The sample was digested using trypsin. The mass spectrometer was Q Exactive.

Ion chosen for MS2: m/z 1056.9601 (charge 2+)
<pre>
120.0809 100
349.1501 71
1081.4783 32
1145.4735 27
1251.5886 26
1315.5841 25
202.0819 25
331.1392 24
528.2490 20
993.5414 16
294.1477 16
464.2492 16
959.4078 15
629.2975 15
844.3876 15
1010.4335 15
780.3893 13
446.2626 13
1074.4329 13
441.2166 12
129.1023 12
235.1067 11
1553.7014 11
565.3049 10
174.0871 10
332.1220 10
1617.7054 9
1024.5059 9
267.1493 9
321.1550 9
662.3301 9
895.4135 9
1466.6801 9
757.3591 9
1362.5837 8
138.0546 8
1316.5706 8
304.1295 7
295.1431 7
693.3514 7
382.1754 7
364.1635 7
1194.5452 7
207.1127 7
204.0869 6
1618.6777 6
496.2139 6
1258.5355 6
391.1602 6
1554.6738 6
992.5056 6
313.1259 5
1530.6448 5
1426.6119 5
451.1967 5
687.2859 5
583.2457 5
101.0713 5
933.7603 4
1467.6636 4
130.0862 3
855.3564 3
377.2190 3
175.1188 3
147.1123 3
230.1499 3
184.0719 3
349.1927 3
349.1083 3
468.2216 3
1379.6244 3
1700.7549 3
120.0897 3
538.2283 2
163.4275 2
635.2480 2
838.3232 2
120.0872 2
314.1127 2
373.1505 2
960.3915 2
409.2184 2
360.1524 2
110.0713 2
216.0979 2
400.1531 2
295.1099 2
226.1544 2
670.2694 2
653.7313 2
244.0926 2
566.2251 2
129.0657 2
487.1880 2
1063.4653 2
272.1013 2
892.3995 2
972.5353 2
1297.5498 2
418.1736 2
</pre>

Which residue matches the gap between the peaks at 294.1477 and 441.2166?
The interval measures 147.0689 and matches phenylalanine (F), residue mass 147.0684.

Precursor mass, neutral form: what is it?
Multiplying (m/z − 1.00728) by 2 gives a neutral mass of 2111.906 Da.

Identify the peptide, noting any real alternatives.
NSFFSSQGIADDSGATSFM[Oxidation]K
Posterior probability: 99%

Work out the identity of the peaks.
120.0809  F immonium
349.1501  b3
1081.4783  y11-CH4SO
1145.4735  y11
1251.5886  y13-CH4SO
1315.5841  y13
202.0819  b2
331.1392  b3-H2O
528.2490  y4
294.1477  y2
464.2492  y4-CH4SO
959.4078  y9
629.2975  y5
844.3876  y8
780.3893  y8-CH4SO
1074.4329  y10
441.2166  y3
129.1023  y1-H2O
235.1067  internal SF
1553.7014  y16-CH4SO
174.0871  a2
332.1220  b3-NH3
1617.7054  y16
267.1493  internal FF-CO
321.1550  a3
895.4135  y9-CH4SO
1466.6801  y15-CH4SO
757.3591  y7
295.1431  internal FF
693.3514  y7-CH4SO
382.1754  internal SFF
364.1635  internal SFF-H2O
207.1127  internal SF-CO
496.2139  b4
1426.6119  y14-NH3
583.2457  b5
101.0713  Q immonium
130.0862  y1-NH3
855.3564  b8
377.2190  y3-CH4SO
147.1123  y1
230.1499  y2-CH4SO
184.0719  b2-H2O
468.2216  a4
838.3232  b8-NH3
360.1524  internal SSQG
216.0979  internal SQ
295.1099  internal FM[Oxidation]
566.2251  b5-NH3
129.0657  internal GA